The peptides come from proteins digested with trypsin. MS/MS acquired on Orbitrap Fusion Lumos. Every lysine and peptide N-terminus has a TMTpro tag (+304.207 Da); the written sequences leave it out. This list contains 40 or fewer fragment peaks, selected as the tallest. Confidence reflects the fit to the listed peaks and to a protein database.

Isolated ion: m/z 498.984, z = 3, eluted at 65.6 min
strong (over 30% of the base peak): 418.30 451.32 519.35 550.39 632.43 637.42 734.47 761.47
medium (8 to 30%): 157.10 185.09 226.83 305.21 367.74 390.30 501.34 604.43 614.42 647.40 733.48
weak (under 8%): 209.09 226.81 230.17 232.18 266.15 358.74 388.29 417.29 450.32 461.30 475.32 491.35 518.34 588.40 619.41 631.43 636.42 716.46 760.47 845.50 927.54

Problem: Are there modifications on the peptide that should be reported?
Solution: No.

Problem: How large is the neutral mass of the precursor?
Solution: Result 1493.930 Da; calc: (m/z − 1.00728) × 3.

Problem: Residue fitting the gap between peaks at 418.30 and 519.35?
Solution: The match is threonine (T): gap 101.05, residue mass 101.05.

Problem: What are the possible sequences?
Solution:
1. LTIEPSVK (99%)

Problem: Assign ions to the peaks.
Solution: 157.10 is int(PS-CO), 185.09 is int(PS), 305.21 is whole tag, 358.74 is y4-H2O++, 367.74 is y4++, 390.30 is a1, 418.30 is b1, 451.32 is y1, 491.35 is a2, 501.34 is b2-H2O, 519.35 is b2, 550.39 is y2, 604.43 is a3, 614.42 is b3-H2O, 619.41 is y3-H2O, 632.43 is b3, 637.42 is y3, 716.46 is y4-H2O, 733.48 is a4, 734.47 is y4, 761.47 is b4, 845.50 is y5-H2O, 927.54 is b6-H2O